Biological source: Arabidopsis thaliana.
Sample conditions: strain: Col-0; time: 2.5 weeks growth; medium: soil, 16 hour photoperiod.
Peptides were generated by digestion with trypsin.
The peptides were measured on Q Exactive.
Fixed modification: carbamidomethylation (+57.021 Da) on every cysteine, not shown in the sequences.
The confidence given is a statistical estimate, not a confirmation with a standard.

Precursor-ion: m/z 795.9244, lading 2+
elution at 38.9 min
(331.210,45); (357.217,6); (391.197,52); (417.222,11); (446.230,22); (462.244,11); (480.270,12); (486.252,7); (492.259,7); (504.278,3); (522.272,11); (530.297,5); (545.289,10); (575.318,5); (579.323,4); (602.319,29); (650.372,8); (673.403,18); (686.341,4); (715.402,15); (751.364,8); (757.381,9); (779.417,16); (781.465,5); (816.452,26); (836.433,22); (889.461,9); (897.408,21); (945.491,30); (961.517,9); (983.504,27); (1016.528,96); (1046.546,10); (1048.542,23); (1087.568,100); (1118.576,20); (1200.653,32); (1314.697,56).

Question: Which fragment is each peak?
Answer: 1087.568: y11, 1016.528: y10, 1314.697: y13, 391.197: b3, 1200.653: y12, 945.491: y9, 602.319: y6, 816.452: y8, 446.230: y4, 715.402: y7, 1046.546: b10, 545.289: y5, 757.381: b7-H2O, 575.318: b5, 504.278: b4

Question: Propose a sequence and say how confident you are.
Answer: IYNLAAETLGVDPSK, probability 99%

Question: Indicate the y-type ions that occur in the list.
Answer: y4, y5, y6, y7, y8, y9, y10, y11, y12 and y13.

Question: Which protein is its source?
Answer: CBBY-like protein (CBBY, Q94K71), residues 238 to 252 (other genes whose proteins hold it: 4).